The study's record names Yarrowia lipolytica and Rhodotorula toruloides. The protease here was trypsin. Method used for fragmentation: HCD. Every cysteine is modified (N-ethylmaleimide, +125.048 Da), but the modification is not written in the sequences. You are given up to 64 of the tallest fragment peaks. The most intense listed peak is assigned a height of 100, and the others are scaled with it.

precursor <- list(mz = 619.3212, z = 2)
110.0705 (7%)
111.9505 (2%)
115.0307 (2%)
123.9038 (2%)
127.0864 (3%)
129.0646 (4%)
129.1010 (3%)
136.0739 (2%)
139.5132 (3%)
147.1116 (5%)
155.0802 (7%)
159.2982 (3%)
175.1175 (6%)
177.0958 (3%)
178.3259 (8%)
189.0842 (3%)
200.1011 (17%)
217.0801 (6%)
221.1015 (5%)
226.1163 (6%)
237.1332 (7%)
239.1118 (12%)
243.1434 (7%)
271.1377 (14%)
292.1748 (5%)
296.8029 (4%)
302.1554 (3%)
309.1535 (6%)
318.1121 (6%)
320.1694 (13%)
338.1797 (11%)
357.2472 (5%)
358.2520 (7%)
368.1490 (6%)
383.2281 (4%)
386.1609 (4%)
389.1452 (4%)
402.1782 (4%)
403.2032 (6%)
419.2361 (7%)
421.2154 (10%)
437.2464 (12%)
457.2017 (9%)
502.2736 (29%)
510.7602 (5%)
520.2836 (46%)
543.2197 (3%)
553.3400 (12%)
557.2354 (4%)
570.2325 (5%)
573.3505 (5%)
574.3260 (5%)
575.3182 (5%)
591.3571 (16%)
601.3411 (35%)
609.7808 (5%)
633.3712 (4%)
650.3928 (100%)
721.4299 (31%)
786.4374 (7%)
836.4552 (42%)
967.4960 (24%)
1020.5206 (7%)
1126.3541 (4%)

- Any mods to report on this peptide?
  Negative.

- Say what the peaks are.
    175.1175 y1 +R
  553.3400 y5
  650.3928 y6 +P
  721.4299 y7 +A
  836.4552 y8 +D
  967.4960 y9 +M
  129.0646 b2 +GA
  200.1011 b3 +A
  271.1377 b4 +A
  402.1782 b5 +M
  633.3712 y6-NH3
  1020.5206 y10-H2O
  510.7602 y10-H2O++
  570.2325 b7-H2O
  243.1434 a4
  389.1452 int. AAMD

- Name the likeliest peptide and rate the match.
  GAAAMDAPPPALR (confidence 0.99)

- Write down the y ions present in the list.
  y1, y5, y6, y7, y8 and y9.